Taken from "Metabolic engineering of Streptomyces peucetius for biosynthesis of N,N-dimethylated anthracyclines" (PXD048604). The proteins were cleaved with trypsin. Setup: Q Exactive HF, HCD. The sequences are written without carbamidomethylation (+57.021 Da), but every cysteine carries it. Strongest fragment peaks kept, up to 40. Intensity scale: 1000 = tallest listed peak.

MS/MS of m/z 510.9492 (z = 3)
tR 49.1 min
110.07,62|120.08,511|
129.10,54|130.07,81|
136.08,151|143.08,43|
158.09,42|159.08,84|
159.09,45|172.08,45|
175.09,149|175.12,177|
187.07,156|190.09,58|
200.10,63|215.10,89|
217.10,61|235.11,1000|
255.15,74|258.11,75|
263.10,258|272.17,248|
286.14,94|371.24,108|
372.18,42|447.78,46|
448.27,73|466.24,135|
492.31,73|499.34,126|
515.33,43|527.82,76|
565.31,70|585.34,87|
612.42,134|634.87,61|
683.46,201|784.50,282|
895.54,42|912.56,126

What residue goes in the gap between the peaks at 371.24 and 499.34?
The separation is 128.10, consistent with lysine (K) at residue mass 128.09.

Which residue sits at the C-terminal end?
Residue: arginine (R).

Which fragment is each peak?
175.12 (y1 +R) | 272.17 (y2 +P) | 371.24 (y3 +V) | 499.34 (y4 +K) | 612.42 (y5 +L) | 683.46 (y6 +A) | 784.50 (y7 +T) | 912.56 (y8 +Q) | 492.31 (y9^2 +A) | 527.82 (y10^2 +A) | 585.34 (y11^2 +D) | 634.87 (y12^2 +V) | 263.10 (b2 +DF) | 158.09 (y1-NH3) | 255.15 (y2-NH3) | 895.54 (y8-NH3) | 447.78 (y8-H2O^2) | 448.27 (y8-NH3^2) | 235.11 (a2) | 143.08 (int(AA)) | 159.08 (int(DA-CO)) | 187.07 (int(DA)) | 200.10 (int(AQ)) | 215.10 (int(VD)) | 258.11 (int(DAA)) | 286.14 (int(VDA)) | 120.08 (imm F)

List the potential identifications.
DFVDAAQTALKVPR - confident, 99%

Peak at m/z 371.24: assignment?
Assignment for m/z 371.24: y3, i.e. the last 3 residues (VPR), charge 1+.

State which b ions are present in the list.
b2.

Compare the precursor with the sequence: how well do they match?
The calculated m/z comes out at 510.9473, for an error of +3.6 ppm.